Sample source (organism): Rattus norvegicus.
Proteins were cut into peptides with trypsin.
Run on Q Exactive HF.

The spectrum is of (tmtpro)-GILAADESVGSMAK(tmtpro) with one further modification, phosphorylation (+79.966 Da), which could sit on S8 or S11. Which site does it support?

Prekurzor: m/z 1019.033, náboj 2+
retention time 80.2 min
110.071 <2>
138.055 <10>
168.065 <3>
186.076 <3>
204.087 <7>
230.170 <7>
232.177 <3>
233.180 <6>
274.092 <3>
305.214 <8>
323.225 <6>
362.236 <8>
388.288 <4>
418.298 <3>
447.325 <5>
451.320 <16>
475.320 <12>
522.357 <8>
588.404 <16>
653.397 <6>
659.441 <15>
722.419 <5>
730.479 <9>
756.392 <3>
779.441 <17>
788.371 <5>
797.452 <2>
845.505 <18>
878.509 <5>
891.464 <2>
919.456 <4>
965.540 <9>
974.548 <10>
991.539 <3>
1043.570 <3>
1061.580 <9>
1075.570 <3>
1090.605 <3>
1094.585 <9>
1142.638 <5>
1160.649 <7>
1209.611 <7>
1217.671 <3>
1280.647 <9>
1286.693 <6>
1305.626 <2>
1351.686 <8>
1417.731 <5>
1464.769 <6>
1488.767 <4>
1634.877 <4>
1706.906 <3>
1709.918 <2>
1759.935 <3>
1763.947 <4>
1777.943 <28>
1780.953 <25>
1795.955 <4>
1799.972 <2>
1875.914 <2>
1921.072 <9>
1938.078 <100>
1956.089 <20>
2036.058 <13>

Ion evidence (b8 at 1061.580, b9 at 1160.649 and b10 at 1217.671) fits S11, not S8. S11 bears the modification, and the peptide is (tmtpro)-GILAADESVGS(ph)MAK(tmtpro).

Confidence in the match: almost certain
Ions assigned:
305.214 tag ion
362.236 b1
447.325 a2
451.320 y1
475.320 b2
522.357 y2
588.404 b3
653.397 y3
659.441 b4
722.419 y4-H3PO4
730.479 b5
779.441 y5-H3PO4
845.505 b6
878.509 y6-H3PO4
965.540 y7-H3PO4
974.548 b7
1043.570 b8-H2O
1061.580 b8
1094.585 y8-H3PO4
1142.638 b9-H2O
1160.649 b9
1209.611 y9-H3PO4
1217.671 b10
1280.647 y10-H3PO4
1286.693 b11-H3PO4
1351.686 y11-H3PO4
1417.731 b12-H3PO4
1464.769 y12-H3PO4
1488.767 b13-H3PO4